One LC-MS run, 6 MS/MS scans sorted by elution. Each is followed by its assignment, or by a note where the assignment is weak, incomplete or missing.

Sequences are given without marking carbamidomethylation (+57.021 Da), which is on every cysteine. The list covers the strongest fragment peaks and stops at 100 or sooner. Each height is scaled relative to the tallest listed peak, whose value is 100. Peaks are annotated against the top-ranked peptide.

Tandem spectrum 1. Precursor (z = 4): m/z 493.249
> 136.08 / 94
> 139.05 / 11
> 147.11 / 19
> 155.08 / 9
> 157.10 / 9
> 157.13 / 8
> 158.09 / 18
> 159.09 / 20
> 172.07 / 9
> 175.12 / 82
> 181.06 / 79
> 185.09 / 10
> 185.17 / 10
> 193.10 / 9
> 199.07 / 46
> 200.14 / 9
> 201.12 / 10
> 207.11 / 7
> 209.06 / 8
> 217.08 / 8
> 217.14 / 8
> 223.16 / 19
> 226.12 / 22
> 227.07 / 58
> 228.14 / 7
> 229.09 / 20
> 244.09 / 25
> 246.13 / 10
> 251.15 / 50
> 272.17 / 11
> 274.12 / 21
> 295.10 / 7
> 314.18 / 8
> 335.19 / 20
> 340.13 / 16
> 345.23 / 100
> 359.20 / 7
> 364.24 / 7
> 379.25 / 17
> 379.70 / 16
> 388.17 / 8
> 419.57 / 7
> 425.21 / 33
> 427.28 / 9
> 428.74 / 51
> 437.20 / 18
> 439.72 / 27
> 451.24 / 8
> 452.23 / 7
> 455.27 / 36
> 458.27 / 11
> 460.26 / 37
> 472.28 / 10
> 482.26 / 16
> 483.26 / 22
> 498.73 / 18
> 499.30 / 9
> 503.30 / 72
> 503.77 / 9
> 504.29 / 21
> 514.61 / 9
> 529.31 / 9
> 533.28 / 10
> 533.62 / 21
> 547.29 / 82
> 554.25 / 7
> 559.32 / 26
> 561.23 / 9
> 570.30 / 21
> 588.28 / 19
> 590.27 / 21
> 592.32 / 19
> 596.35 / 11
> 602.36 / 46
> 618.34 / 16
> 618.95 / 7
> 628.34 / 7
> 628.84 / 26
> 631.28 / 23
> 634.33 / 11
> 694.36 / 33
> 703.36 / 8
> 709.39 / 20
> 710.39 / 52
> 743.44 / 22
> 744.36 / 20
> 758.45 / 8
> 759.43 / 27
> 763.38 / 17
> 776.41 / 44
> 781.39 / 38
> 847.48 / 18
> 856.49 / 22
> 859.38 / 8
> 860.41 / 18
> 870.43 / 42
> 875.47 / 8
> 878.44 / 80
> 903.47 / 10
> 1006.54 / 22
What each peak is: 158.09 = y1-NH3; 175.12 = y1; 217.08 = a2; 227.07 = b2-H2O; 229.09 = int GGN; 345.23 = y3; 364.24 = int IHL; 379.25 = int HLK; 419.57 = y11+++; 439.72 = y8++; 460.26 = y4; 503.77 = y9++; 533.28 = y15+++; 547.29 = y5; 628.84 = y11++; 694.36 = y6; 703.36 = b13-H2O++; 763.38 = y7-H2O; 781.39 = y7; 878.44 = y8; 1006.54 = y9
Hits:
- EDQGGNIHLKPSFSDGLR	secure, 99%
Molecular formula: C84H132N26O29
Monoisotopic mass: 1968.9654 Da
Cleavages seen: 10 of 17
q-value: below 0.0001
Organism: Mus musculus
Precursor neutral mass: 1968.967 Da
Residues the ladder does not order: E1-Q3, G4-I7, H8-L9, G16-L17

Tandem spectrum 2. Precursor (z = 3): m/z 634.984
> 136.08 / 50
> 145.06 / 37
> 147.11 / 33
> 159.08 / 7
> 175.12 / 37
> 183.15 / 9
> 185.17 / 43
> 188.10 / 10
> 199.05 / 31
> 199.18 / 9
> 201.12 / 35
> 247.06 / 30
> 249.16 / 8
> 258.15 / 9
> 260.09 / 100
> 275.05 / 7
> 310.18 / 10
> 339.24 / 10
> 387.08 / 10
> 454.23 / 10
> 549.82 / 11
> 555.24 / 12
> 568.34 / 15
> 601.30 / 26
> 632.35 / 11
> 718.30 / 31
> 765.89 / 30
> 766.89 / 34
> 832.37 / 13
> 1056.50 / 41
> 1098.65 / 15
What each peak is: 145.06 = b2; 147.11 = y1; 258.15 = y2-NH3; 260.09 = b3; 339.24 = int PLK; 549.82 = y10++; 632.35 = y5; 765.89 = y14++; 1098.65 = y10
Hits:
- SGDLGDMEPLKGAPLM[+15.9949]QK	probable, 90%
Molecular formula: C80H135N21O28S2
Monoisotopic mass: 1901.9227 Da
Cleavages seen: 6 of 17
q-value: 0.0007
Organism: Mus musculus
Precursor neutral mass: 1901.930 Da
Residues the ladder does not order: S1-G2, G5-E8, P9-A13, P14-Q17

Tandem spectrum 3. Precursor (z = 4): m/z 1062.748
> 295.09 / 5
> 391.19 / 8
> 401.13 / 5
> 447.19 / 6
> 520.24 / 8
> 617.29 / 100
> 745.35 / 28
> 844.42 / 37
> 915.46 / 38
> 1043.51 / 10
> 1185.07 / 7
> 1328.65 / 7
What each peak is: 391.19 = y3; 447.19 = b4-H2O; 520.24 = y4; 617.29 = y5; 745.35 = y6; 844.42 = y7; 915.46 = y8; 1043.51 = y9
Hits:
- TFSEASIWSQQSSRPSLKDGAPEGQDAENTQAVQPEESR	uncertain, 60%
Precursor neutral mass: 4246.963 Da

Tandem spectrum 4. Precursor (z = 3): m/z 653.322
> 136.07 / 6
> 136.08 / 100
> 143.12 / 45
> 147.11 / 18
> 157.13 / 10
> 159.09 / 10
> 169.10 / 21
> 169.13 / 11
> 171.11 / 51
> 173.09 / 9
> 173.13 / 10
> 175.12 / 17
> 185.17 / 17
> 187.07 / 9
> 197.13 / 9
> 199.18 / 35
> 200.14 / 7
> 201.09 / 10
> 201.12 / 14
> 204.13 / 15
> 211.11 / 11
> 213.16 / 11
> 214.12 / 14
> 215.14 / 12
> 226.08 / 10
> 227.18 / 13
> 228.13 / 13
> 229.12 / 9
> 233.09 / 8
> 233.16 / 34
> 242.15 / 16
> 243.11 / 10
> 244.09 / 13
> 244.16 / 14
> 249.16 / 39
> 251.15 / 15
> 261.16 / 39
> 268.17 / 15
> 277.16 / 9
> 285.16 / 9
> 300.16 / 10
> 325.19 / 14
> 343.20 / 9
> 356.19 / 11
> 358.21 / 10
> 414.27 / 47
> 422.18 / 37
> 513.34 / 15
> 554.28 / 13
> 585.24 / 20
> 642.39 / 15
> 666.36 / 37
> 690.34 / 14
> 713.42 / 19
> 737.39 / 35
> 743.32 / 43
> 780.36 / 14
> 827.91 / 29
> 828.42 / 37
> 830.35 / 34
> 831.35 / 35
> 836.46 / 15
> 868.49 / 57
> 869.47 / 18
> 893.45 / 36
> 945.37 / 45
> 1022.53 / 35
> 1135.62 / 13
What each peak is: 136.08 = imm(Y); 175.12 = y1; 233.16 = a2; 261.16 = b2; 285.16 = int NVA; 422.18 = y3; 585.24 = y4; 743.32 = y6; 830.35 = y7; 831.35 = y7 iso1; 868.49 = b8-NH3; 945.37 = y8
Hits:
- LFIQNVAVQDSGTYSCR	probable, 90%
Molecular formula: C84H132N24O28S
Monoisotopic mass: 1956.9364 Da
Cleavages seen: 7 of 16
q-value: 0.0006
Organism: Mus musculus
Precursor neutral mass: 1956.944 Da
Residues the ladder does not order: L1-F2, I3-Q9, G12-T13, S15-C16

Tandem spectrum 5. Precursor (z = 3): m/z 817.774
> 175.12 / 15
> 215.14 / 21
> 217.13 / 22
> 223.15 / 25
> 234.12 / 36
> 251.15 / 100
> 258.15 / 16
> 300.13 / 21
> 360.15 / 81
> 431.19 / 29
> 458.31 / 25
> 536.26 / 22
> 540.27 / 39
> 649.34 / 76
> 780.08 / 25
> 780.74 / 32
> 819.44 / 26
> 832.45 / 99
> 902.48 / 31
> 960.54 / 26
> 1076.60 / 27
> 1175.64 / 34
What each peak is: 175.12 = y1; 223.15 = a2; 251.15 = b2; 300.13 = int GQN; 360.15 = int PFD; 431.19 = int PFDA; 458.31 = y4; 540.27 = b10++; 649.34 = b6; 780.08 = y22+++; 832.45 = y8; 960.54 = y9
Hits:
- IHGQNVPFDAVVVDKSTGEGIIR	probable, 90%
Molecular formula: C108H175N31O34
Monoisotopic mass: 2450.2918 Da
Cleavages seen: 8 of 22
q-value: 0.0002
Organism: Mus musculus
Precursor neutral mass: 2450.300 Da
Residues the ladder does not order: G3-V6, P7-A10, V11-D14, S16-E19, G20-I22

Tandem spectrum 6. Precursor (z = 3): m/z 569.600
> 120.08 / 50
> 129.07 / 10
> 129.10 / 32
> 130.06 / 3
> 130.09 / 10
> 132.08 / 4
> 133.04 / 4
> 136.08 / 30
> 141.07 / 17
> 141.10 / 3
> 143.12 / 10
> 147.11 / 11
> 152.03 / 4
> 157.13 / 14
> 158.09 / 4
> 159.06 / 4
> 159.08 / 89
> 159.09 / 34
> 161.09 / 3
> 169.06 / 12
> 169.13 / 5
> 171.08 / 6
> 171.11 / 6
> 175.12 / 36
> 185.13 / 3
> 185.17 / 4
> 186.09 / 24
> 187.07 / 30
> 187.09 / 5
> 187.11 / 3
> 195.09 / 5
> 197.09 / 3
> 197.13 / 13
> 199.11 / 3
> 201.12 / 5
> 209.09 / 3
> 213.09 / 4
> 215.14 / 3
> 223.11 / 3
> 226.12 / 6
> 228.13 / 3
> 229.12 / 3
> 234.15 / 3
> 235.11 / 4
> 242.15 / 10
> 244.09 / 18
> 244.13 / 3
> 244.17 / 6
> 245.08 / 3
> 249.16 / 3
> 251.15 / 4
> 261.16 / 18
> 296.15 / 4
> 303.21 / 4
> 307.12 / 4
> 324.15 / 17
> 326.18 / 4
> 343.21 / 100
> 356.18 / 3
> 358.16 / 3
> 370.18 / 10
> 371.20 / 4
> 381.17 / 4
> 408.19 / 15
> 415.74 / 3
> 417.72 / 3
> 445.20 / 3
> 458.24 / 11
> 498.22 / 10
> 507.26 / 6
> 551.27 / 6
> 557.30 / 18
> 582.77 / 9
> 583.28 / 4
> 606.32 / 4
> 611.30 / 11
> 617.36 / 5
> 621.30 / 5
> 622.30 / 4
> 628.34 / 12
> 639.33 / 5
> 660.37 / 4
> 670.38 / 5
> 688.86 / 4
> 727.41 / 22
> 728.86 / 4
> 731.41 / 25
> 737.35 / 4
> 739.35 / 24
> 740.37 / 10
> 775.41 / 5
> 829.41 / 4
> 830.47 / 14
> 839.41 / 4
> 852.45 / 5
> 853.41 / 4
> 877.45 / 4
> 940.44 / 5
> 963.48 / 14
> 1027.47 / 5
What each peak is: 120.08 = imm(F); 129.10 = y1-H2O; 130.09 = y1-NH3; 147.11 = y1; 159.08 = a2; 159.09 = imm(W); 169.06 = b2-H2O; 187.07 = b2; 242.15 = int AGL; 244.09 = b3; 244.13 = y2-NH3; 261.16 = y2; 381.17 = int WHG; 408.19 = y3; 507.26 = y4; 557.30 = y5-CH4SO; 582.77 = y10++; 621.30 = y5; 737.35 = b7; 775.41 = y7-CH4SO; 839.41 = y7; 963.48 = y9-CH4SO; 1027.47 = y9
Hits:
- DAGLWHGMFANVM[+15.9949]NK	secure, 99%
Molecular formula: C75H111N21O21S2
Monoisotopic mass: 1705.7705 Da
Cleavages seen: 11 of 14
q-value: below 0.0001
Organism: Mus musculus
Precursor neutral mass: 1705.778 Da
Residues the ladder does not order: D1-A2, L4-W5, F9-A10

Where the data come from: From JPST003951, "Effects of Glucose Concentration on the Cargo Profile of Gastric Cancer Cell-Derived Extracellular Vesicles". Sample from Mus musculus. Recorded for this sample: strain: GAN-KP gastric cancer cells; material: extracellular vesicles from conditioned medium. The proteins underwent trypsin digestion. MS used: Q Exactive.